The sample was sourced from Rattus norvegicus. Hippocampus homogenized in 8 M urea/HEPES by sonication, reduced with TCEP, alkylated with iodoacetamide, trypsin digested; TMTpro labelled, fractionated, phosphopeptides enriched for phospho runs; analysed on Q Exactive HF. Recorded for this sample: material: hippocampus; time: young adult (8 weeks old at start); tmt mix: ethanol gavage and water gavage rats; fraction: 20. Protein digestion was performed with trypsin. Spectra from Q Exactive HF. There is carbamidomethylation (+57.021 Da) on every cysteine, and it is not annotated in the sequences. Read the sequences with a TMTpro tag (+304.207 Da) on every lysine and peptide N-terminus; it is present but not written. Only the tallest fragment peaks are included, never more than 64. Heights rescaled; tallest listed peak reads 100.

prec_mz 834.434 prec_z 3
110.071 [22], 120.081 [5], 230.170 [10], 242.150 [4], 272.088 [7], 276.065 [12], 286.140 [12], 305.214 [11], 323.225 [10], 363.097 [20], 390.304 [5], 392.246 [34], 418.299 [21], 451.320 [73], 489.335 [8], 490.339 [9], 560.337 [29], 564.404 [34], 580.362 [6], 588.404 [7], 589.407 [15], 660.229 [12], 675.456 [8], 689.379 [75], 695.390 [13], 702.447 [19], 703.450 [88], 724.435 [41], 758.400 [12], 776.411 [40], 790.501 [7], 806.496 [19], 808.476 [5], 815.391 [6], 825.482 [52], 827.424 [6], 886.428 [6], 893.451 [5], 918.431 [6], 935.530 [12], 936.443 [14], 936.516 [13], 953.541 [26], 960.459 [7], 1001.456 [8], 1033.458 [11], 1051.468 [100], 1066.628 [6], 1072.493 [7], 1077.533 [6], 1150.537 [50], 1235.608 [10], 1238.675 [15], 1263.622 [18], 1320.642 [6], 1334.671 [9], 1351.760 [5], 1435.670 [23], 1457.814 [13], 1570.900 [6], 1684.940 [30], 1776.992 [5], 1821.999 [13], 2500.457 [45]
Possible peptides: {"SPAESCDVLGDIQTCIK": "99%"}
Molecular formula: C93[13C]14H179N23[15N]4O36S2 | Monoisotopic mass: 2500.2799 Da | Share of listed intensity explained: 62% | Protein match: Myb-binding protein 1A (Mybbp1a, O35821) | Species: Rattus norvegicus | Observed mass: 2500.280 Da | Stretches of unproven order: P2-A3
Peak labels:
mz,ion
242.150,int IQ
276.065,int CD
286.140,int LGD
305.214,cleaved tag
363.097,int SCD
392.246,b1
451.320,y1
560.337,b3
564.404,y2
660.229,int PAESCD
689.379,b4
724.435,y3
758.400,b5-H2O
776.411,b5
825.482,y4
918.431,b6-H2O
935.530,y5-H2O
936.443,b6
936.516,y5-NH3
953.541,y5
1033.458,b7-H2O
1051.468,b7
1066.628,y6
1150.537,b8
1238.675,y8
1263.622,b9
1320.642,b10
1351.760,y9
1435.670,b11